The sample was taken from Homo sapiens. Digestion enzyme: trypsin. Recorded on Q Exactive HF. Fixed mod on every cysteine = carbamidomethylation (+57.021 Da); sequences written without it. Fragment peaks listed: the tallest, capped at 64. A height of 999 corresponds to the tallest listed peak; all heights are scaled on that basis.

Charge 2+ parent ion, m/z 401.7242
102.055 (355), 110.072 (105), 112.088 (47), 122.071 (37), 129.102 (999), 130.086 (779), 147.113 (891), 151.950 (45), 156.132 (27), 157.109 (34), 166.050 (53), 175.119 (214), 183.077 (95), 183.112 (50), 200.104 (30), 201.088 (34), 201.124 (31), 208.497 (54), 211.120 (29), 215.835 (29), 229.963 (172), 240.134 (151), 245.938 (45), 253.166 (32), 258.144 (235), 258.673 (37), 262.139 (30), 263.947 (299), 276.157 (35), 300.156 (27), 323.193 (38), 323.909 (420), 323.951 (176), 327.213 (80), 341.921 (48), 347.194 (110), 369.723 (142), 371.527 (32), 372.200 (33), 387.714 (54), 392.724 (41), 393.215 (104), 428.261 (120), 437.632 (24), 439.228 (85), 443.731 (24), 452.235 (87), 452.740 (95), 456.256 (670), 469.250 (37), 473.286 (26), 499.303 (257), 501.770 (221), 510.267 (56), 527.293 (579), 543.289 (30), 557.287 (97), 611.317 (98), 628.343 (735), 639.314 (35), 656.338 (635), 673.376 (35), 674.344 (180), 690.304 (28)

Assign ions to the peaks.
147.113 y1, 276.157 y2, 347.194 y3, 327.213 b3, 456.256 b4, 527.293 b5, 656.338 b6, 129.102 y1-18, 130.086 y1-17, 258.144 y2-18, 557.287 y5-18, 211.120 b2-17, 439.228 b4-17, 510.267 b5-17, 639.314 b6-17, 428.261 a4, 628.343 a6, 392.724 precursor-18^2, 393.215 precursor-17^2, 183.077 EA-18 internal, 201.088 EA internal, 300.156 AVE internal, 102.055 imm E, 112.088 imm R-17

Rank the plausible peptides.
1. RAVEAEK (highly likely, 90%)

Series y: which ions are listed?
y1, y2 and y3.

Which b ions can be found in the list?
b3, b4, b5 and b6.